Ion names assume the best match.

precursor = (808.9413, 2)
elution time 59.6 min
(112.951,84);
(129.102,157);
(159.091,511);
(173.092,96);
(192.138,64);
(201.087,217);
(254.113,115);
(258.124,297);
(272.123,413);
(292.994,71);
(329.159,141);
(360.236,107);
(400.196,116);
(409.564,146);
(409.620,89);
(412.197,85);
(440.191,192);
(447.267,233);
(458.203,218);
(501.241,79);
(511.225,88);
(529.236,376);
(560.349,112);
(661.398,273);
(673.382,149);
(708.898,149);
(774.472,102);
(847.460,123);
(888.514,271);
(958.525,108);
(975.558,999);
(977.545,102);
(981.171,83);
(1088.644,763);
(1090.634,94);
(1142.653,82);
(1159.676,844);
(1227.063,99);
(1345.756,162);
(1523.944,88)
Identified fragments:
* 360.236 = y3 +GRK
* 447.267 = y4 +S
* 560.349 = y5 +I
* 661.398 = y6 +T
* 975.558 = y9 +SNL
* 1088.644 = y10 +I
* 1159.676 = y11 +A
* 1345.756 = y12 +W
* 673.382 = y12^2+
* 708.898 = y13^2+ +A
* 201.087 = b2 +EA
* 272.123 = b3 +A
* 458.203 = b4 +W
* 529.236 = b5 +A
* 129.102 = y1-H2O
* 958.525 = y9-NH3
* 1142.653 = y11-NH3
* 254.113 = b3-H2O
* 440.191 = b4-H2O
* 511.225 = b5-H2O
* 173.092 = a2
* 501.241 = a5
* 258.124 = internal AW
* 329.159 = internal AAW
* 400.196 = internal AAWA
* 159.091 = W immonium
Peptide call: EAAWAISNLTISGRK (0.99)
Molecular formula: C71H117N21O22 | Calculated mass: 1615.8682 Da | Precursor mass error: -0.1 ppm | Bond coverage: 9 of 14 | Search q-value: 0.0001 | Precursor neutral mass: 1615.868 Da

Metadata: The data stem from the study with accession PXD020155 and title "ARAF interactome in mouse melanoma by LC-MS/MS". The sample was taken from Mus musculus. Experimental condition: strain: NRAS-mutated mouse melanoma cells; material: cultured melanoma cells; medium: HAM F-12 with 10% fetal bovine serum; extract: anti-ARAF immunoprecipitation, on-bead tryptic digest. Proteins were proteolysed with trypsin. The instrument in this experiment was Q Exactive HF-X; ions were fragmented by HCD.